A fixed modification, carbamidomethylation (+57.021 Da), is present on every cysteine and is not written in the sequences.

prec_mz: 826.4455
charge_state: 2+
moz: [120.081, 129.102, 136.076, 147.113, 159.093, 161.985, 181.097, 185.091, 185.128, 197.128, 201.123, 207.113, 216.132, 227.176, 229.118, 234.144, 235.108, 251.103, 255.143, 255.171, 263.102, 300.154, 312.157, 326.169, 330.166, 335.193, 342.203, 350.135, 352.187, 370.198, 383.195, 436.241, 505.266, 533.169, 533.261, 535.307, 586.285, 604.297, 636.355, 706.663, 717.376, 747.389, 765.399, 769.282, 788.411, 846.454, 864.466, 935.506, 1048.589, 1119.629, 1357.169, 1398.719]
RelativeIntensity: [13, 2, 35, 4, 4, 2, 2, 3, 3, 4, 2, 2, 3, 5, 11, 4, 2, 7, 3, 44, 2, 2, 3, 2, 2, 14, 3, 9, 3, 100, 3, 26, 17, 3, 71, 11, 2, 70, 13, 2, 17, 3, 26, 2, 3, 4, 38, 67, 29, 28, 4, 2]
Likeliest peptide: LDADHKVRLAEQEK
Certainty: medium
Also possible: LDADHKRVLAEQEK (very low)
Neutral mass: 1650.876 Da
Ion assignments, taking the likeliest candidate: 147.11 y1 | 533.26 y4 | 604.30 y5 | 717.38 y6 | 229.12 b2 | 300.15 b3 | 935.51 b8 | 1048.59 b9 | 1119.63 b10 | 129.10 y1-H2O | 586.29 y5-H2O | 201.12 a2 | 185.13 internal-LA

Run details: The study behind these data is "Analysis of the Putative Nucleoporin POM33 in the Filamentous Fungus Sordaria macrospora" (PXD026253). Origin (species): Sordaria macrospora. The study asks which proteins interact with the putative nucleoporin POM33 in Sordaria macrospora, and whether it anchors the STRIPAK complex. TagRFP-T pulldowns from a POM33-TagRFP-T complemented deletion strain were compared with a free TagRFP-T control strain, with three biological replicates in two independent experiments, followed by label-free quantification. Mycelium grown 3 d in liquid BMM; anti-TagRFP-T immunoprecipitation on Protein G Dynabeads; SDS-PAGE, lanes cut into 4 pieces, tryptic in-gel digestion, C18 StageTips; nanoLC C18 94 min gradient, Q Exactive HF, top10 HCD DDA; MaxQuant LFQ. Conditions of this sample: material: mycelium; medium: biomalt maize medium (BMM), liquid; time: 3 days growth; extract: anti-TagRFP-T pulldown, in-gel tryptic digest. Enzyme used for proteolysis: trypsin. The instrument in this experiment was Q Exactive HF. Fragment m/z values are singly charged equivalents where a charge could be assigned, and as recorded otherwise.